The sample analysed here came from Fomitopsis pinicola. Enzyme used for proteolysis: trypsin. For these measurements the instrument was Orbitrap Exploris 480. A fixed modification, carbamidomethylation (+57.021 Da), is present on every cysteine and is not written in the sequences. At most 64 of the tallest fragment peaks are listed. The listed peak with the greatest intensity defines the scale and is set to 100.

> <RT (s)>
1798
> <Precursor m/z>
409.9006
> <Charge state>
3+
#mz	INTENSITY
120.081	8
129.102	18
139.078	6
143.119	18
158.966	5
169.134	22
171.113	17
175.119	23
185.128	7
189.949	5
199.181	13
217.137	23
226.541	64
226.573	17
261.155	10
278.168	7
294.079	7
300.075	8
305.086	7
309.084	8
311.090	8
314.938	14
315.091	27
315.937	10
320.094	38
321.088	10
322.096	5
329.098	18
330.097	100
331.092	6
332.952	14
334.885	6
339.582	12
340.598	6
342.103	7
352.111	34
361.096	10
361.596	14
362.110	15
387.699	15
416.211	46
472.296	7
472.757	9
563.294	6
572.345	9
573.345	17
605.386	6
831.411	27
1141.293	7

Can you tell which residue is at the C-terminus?
It is arginine (R).

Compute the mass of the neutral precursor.
Result 1226.680 Da; calc: (m/z − 1.00728) × 3.

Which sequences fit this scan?
  VALIGPNMKER: firm

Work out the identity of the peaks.
175.12 = y1, 563.29 = y4, 387.70 = y6²⁺, 831.41 = y7, 416.21 = y7²⁺, 472.76 = y8²⁺, 171.11 = b2, 143.12 = a2

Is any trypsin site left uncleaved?
Cleavage was missed after K9, for a total of 1.

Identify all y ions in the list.
y1, y4, y6, y7 and y8.

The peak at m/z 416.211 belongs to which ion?
Ion: y7²⁺. m/z: 416.211. Corresponds to the last 7 residues (GPNMKER), charge 2+.

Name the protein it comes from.
beta-glucosidase (DAEQUDRAFT_729988, A0A165NA23, Daedalea quercina), residues 379 to 389; it is shared, with other genes numbering 1.